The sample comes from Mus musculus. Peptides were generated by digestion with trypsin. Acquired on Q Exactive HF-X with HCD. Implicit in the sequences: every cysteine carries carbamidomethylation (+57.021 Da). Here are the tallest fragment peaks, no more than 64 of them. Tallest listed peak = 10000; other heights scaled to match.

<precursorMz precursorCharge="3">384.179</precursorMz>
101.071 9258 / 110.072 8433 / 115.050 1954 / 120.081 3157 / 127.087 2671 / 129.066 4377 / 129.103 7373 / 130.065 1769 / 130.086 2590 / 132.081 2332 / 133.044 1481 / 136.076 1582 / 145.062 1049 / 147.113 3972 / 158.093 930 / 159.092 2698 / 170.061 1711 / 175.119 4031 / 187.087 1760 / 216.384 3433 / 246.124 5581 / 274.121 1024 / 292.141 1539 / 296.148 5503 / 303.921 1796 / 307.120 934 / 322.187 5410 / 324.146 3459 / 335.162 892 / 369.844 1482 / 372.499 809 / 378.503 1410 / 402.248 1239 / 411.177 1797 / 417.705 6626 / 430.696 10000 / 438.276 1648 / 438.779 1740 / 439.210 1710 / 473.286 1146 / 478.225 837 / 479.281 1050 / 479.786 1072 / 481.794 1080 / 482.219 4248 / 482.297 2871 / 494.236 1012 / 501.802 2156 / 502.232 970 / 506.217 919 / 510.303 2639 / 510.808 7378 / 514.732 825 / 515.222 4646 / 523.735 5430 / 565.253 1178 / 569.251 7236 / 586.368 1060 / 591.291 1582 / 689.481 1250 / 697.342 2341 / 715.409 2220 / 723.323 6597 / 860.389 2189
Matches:
  [Carbamyl]-SWHKSCFR: 60%
  SWHK[Carbamyl]SCFR: 30%
Protein match: Cysteine and glycine-rich protein 1 (Csrp1, P97315)
Position in protein: 138-145
Observed mass: 1149.515 Da
Peak labels for the first candidate: 110.072 immonium H, 569.251 y4, 417.705 y6++, 322.187 y2, 482.219 y3, 175.119 y1, 120.081 immonium F, 159.092 immonium W, 697.342 y5, 133.044 immonium C(cam), 378.503 precursor-NH3+++, 565.253 b4-NH3, 502.232 y7-NH3++, 158.093 y1-NH3, 335.162 b5++